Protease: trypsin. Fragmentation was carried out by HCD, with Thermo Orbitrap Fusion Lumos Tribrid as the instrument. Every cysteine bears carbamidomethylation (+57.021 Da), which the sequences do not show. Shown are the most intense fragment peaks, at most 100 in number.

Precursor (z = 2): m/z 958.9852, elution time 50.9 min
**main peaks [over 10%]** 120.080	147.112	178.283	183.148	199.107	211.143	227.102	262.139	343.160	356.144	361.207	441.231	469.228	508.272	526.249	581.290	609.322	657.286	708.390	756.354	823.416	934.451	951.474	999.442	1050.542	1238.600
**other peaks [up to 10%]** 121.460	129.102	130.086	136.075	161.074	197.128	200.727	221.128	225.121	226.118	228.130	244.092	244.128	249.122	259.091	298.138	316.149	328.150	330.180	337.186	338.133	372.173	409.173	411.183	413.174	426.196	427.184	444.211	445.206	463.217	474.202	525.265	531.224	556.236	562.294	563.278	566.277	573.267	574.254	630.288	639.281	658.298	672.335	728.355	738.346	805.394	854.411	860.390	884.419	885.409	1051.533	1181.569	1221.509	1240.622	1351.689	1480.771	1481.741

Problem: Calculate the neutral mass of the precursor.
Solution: 1915.956 Da, where the mass equals 2 times (m/z − 1.00728).

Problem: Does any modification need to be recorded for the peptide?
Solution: No modification to report.

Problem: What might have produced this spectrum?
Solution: PIPEELGMVQDVTFVDK 0.98

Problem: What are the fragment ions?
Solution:
120.080  immonium F
129.102  y1-H2O+
130.086  y1-NH3+
147.112  y1+
183.148  a2+
211.143  b2+
244.128  y2-H2O+
262.139  y2+
298.138  internal-DVT-H2O
316.149  internal-DVT
338.133  internal-PEE-H2O
343.160  internal-VQD
356.144  internal-PEE
361.207  y3+
372.173  internal-EEL
463.217  internal-DVTF
469.228  internal-IPEE
474.202  internal-MVQD
508.272  y4+
526.249  internal-PEELG
566.277  b5+
609.322  y5+
657.286  internal-PEELGM
708.390  y6+
805.394  y14++
823.416  y7+
934.451  y8-NH3+
951.474  y8+
1050.542  y9+
1238.600  y11+
1351.689  y12+

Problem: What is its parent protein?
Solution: Cochlin (COCH, O43405), residues 304 to 320.

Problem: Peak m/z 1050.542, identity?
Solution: m/z 1050.542 corresponds to y9+, i.e. the last 9 residues (VQDVTFVDK), charge 1+.

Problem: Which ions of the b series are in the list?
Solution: b2 and b5.